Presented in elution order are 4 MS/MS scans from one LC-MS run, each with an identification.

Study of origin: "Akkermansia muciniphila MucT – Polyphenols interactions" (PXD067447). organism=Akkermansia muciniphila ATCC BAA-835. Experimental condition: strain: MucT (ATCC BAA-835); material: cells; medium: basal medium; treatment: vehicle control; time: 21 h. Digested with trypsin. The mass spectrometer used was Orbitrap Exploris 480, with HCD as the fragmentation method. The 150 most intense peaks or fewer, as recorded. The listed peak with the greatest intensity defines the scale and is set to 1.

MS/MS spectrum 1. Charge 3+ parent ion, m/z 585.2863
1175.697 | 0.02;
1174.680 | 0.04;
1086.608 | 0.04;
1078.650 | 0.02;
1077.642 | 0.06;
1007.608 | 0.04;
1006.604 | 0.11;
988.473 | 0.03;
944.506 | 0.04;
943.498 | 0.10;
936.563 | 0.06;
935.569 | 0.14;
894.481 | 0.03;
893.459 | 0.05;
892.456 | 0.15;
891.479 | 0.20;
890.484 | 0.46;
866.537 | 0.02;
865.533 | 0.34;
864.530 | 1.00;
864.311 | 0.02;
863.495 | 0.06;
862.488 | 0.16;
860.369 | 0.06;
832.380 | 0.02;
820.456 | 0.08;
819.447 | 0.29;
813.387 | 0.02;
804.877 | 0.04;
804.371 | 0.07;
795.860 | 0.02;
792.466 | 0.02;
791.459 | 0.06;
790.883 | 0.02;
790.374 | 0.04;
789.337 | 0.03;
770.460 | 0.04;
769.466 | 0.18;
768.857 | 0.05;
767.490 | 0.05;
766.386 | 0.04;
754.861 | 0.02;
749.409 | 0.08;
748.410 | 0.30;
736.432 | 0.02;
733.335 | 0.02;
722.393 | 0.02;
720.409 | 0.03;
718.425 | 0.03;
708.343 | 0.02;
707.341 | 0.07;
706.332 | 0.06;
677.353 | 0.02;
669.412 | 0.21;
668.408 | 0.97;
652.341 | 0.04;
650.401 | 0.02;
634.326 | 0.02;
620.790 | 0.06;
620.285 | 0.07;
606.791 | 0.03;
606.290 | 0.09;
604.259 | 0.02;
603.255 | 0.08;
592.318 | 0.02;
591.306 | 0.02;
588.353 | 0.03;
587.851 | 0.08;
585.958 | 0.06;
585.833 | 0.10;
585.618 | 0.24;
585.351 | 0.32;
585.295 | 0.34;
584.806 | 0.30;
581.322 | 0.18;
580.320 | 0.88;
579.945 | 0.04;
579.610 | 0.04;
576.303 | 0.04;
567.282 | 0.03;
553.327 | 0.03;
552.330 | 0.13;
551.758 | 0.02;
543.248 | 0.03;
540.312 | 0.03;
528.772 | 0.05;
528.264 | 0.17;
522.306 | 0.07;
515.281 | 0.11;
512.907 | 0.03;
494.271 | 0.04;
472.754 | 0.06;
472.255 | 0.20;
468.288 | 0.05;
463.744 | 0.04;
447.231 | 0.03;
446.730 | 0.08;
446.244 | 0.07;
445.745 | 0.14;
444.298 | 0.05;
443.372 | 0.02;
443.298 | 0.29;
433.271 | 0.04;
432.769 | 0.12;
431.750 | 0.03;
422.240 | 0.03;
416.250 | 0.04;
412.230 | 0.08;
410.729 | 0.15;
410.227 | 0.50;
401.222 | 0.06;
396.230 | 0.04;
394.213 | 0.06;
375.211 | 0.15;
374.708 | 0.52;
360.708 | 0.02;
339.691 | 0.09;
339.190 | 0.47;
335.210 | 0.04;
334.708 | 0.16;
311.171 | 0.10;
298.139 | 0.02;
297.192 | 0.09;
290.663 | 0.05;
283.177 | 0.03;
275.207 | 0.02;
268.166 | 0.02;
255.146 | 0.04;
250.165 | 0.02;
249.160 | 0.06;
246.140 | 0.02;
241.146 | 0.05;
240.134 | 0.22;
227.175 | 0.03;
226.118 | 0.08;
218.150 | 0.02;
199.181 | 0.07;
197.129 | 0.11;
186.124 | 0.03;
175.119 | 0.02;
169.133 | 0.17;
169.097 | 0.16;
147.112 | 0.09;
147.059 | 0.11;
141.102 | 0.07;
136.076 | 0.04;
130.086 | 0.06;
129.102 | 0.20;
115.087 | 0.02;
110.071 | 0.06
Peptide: AMREDWAKNHPEAAK (0.90)
Bonds covered: 9 of 14
What each peak is: y1-18 129.102 | y5 515.281 | y1 147.112 | b5 603.255 | b10^2+ 620.285 | b14^2+ 804.371 | Imm-H 110.071 | b7 860.369 | b10^2+ 13C 620.790 | y1-17 130.086 | b13^2+ 768.857 | p-17^3+ 579.610 | b14^2+ 13C 804.877 | y10^2+ 576.303 | p-17^3+ 13C 579.945 | y6 652.341 | y7 766.386 | b9-17^2+ 543.248 | b8 988.473 | b6 789.337 | y8 894.481 | b14-17^2+ 795.860 | b12^2+ 733.335 | b5 13C 604.259 | y2 218.150 | y6-18 634.326 | b9^2+ 551.758 | a7 832.380
Further peaks fit a co-eluting peptide: RAPSPAPAAAPVPQPAKK, 3+, precursor 585.34. Ions: y2 275.207 | b4 412.230 | y4 443.298 | b6 580.320 | y6 668.408 | b8 748.410 | b9 819.447 | y8 864.530 | b10 890.484 | y9 935.569 | y10 1006.604 | y11 1077.642 | b12 1086.608

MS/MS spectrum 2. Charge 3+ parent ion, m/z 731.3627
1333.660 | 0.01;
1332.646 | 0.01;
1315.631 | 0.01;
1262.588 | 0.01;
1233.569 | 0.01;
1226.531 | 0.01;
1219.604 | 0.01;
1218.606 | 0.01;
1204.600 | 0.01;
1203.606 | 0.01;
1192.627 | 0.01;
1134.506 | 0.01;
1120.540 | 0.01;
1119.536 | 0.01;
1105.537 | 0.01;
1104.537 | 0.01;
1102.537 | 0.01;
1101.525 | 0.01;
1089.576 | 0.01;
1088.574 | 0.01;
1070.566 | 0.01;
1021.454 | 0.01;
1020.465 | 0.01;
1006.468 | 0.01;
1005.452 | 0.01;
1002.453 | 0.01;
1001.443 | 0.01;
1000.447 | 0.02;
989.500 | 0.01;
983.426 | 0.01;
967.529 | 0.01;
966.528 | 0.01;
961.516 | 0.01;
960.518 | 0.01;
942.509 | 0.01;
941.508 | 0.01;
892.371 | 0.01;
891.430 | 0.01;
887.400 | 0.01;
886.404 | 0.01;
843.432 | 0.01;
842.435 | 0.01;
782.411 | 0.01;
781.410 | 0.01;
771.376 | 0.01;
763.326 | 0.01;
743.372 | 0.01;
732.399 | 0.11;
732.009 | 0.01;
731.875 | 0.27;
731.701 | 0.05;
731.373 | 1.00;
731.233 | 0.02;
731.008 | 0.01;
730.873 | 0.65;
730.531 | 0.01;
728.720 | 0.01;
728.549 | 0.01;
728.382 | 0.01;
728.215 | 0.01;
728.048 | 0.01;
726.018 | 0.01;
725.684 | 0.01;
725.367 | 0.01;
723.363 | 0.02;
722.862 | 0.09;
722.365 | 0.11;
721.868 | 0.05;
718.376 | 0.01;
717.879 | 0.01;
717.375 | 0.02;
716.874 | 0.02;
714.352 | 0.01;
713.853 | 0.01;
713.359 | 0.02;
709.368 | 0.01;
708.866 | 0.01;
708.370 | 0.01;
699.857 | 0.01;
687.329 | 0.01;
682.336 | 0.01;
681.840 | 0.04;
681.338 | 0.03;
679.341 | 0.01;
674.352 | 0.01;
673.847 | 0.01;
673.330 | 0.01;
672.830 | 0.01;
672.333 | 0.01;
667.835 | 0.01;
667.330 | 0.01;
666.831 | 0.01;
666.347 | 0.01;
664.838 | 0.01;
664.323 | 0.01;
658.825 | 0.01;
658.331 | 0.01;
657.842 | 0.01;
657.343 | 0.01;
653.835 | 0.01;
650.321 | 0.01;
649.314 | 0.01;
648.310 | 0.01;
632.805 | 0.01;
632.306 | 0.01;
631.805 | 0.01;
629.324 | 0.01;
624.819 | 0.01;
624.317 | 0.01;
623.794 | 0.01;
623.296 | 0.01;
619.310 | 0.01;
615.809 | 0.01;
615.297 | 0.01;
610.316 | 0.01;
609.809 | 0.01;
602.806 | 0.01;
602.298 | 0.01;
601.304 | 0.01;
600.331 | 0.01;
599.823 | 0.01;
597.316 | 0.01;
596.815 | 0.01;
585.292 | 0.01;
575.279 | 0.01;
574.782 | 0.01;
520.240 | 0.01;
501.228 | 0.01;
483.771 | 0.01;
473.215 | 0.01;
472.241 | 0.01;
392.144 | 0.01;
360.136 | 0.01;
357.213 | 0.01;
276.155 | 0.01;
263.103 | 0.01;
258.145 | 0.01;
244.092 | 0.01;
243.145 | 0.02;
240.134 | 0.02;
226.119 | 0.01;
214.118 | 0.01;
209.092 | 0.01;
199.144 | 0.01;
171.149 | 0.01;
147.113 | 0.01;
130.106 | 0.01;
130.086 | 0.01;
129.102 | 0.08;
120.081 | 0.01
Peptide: GNQRVTDDNPEGKYQTLEK (0.90)
Bonds covered: 7 of 18
What each peak is: y1-18 129.102 | b9 1000.447 | y10^2+ 596.815 | b8 886.404 | y8 966.528 | y6 781.410 | b9 13C 1001.443 | y2-18 258.145 | y1 147.113 | b7 771.376 | y10^2+ 13C 597.316 | y1-18 13C 130.106 | y11^2+ 653.835 | p-17^3+ 725.684 | y5-18 600.331 | b11 1226.531 | b8 13C 887.400 | y8^2+ 483.771 | y2 276.155 | b9 13C2 1002.453 | y8 13C 967.529 | y6 13C 782.411 | b9-17 983.426 | y10 1192.627 | p-17^3+ 13C 726.018 | y1-17 130.086

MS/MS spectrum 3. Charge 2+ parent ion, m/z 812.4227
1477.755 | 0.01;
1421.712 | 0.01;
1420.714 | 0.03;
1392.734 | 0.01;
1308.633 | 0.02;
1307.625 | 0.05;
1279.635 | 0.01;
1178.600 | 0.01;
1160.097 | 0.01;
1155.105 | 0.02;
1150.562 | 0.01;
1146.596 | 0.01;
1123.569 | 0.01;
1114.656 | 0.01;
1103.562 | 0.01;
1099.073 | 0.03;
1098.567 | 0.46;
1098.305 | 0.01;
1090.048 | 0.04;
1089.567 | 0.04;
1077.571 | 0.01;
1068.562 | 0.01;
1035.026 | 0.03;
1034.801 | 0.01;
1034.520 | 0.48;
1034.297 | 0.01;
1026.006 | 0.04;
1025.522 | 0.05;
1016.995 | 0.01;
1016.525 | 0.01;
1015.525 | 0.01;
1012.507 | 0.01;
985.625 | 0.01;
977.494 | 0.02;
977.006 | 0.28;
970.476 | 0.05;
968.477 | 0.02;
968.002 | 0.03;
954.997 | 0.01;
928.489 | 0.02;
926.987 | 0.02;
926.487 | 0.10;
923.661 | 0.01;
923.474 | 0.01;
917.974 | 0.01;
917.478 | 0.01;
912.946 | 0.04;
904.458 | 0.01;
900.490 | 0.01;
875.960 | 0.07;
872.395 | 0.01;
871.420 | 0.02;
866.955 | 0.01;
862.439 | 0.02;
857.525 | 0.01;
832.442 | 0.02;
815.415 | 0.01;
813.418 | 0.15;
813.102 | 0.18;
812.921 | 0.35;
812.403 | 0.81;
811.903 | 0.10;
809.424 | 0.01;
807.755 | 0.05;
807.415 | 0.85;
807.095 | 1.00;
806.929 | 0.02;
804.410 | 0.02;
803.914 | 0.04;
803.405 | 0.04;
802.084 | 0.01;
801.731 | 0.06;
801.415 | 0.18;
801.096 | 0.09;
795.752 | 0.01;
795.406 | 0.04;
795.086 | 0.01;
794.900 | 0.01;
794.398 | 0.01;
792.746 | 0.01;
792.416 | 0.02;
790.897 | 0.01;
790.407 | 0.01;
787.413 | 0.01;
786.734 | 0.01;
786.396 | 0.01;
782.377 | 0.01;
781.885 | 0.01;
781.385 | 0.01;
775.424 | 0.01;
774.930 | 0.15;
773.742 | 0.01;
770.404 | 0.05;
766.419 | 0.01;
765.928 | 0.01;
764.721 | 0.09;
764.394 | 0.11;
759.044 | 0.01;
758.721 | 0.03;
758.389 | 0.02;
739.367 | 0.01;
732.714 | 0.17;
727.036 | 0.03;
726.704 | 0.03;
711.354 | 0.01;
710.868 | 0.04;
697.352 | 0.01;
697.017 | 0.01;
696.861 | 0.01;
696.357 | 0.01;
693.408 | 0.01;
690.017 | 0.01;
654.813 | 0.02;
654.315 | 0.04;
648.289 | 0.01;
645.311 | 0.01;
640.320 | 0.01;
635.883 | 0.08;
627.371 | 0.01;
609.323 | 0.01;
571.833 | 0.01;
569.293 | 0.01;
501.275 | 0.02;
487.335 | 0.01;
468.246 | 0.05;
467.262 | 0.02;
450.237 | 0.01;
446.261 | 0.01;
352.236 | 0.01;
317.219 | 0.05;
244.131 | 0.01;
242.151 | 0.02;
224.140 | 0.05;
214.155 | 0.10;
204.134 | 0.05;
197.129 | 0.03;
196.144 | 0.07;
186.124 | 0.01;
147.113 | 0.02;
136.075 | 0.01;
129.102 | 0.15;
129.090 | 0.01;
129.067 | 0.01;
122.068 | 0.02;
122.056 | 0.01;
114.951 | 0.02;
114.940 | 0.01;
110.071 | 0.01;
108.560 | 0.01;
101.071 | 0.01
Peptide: TRKDAENLSYELGK (0.99)
Bonds covered: 9 of 13
What each peak is: y9-18 1034.520 | y1-18 129.102 | b11 1307.625 | y3 317.219 | y2 204.134 | p-18^2+ 13C 803.914 | p-18^2+ 803.405 | b11^2+ 654.315 | b12^2+ 710.868 | b12 1420.714 | b4 501.275 | y7-17 792.416 | b11^2+ 13C 654.813 | b11 13C 1308.633 | y1 147.113 | b8 928.489 | p-18^2+ 13C2 804.410 | b9 1015.525 | y6 696.357 | y4 446.261 | b12 13C 1421.712 | y10 1123.569 | b10 1178.600 | b13 1477.755 | y2-18 186.124 | b7 815.415 | b11-18^2+ 645.311 | a8 900.490 | y8 923.474 | b9 13C 1016.525 | b13^2+ 739.367 | Imm-Y 136.075 | y5 609.323 | a11 1279.635

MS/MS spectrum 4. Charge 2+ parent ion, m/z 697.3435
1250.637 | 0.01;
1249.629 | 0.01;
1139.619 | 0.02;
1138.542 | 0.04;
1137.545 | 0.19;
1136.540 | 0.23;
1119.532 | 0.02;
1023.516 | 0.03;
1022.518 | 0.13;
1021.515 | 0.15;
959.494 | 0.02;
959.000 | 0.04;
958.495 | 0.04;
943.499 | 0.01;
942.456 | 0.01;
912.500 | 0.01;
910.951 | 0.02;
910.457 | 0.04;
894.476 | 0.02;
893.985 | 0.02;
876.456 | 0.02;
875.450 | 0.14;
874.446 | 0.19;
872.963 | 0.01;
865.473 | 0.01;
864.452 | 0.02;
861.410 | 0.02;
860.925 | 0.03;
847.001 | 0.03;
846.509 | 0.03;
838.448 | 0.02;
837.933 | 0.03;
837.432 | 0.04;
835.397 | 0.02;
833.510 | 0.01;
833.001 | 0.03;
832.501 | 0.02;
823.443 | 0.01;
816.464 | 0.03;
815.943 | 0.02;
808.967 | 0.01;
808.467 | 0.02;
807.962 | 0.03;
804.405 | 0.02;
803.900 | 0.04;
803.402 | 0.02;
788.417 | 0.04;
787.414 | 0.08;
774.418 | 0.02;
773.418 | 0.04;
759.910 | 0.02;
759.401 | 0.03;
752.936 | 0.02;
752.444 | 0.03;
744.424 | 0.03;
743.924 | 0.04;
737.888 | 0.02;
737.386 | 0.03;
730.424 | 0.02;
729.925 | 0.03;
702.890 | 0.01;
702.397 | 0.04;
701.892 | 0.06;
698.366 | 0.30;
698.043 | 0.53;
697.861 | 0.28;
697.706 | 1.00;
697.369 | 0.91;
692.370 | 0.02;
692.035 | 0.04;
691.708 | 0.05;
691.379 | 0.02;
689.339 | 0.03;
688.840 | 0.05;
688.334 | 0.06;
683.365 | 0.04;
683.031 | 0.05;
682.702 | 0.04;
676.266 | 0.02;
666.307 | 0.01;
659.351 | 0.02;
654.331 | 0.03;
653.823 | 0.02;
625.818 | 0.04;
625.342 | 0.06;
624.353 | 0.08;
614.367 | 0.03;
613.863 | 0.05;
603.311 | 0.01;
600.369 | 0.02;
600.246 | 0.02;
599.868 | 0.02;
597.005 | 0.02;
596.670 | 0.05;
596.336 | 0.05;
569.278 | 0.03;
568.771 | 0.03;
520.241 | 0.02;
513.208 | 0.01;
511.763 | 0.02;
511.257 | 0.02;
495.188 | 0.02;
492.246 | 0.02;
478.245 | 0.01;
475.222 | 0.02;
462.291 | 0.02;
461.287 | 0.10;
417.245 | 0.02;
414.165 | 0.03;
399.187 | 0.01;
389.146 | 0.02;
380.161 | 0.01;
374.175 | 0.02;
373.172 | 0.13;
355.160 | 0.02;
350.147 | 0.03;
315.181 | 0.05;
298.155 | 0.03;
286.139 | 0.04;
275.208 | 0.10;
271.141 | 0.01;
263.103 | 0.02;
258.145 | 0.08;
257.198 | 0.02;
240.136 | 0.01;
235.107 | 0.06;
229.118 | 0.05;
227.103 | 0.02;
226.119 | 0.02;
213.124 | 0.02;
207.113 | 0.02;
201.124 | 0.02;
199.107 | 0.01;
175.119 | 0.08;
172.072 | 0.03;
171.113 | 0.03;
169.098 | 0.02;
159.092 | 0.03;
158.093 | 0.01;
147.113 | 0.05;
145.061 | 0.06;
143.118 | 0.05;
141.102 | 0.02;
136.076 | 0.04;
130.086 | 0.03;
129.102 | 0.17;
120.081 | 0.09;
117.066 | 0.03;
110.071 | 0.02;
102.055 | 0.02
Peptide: SGLDFSYYWKK (0.99)
Bonds covered: 10 of 10
What each peak is: y8 1136.540 | y8 13C 1137.545 | y6 874.446 | y1-18 129.102 | y7 1021.515 | y6 13C 875.450 | y7 13C 1022.518 | b4 373.172 | y3 461.287 | y2 275.208 | Imm-F 120.081 | y5 787.414 | b3 258.145 | y4 624.353 | p-18^2+ 688.334 | b2 145.061 | internal FS 235.107 | p-18^2+ 13C 688.840 | y1 147.113 | internal WK 315.181 | internal LD 229.118 | internal GL-28 143.118 | y8 13C2 1138.542 | y5 13C 788.417 | Imm-Y 136.076 | internal GLD 286.139 | p-18^2+ 13C2 689.339 | Imm-W 159.092 | y1-17 130.086 | internal GL 171.113 | internal SYY 414.165 | y8^2+ 568.771 | a2 117.066 | y8^2+ 13C 569.278 | y7 13C2 1023.516 | y10^2+ 653.823 | y7^2+ 511.257 | y3 13C 462.291 | y6 13C2 876.456 | b5 520.241 | b4 13C 374.175 | y7^2+ 13C 511.763 | internal LD-28 201.124 | b4-18 355.160 | a5 492.246 | y2-18 257.198 | internal SYYW 600.246 | internal DF 263.103 | internal FS-28 207.113 | y9 1249.629 | b3-18 240.136 | internal YWK 478.245 | y9 13C 1250.637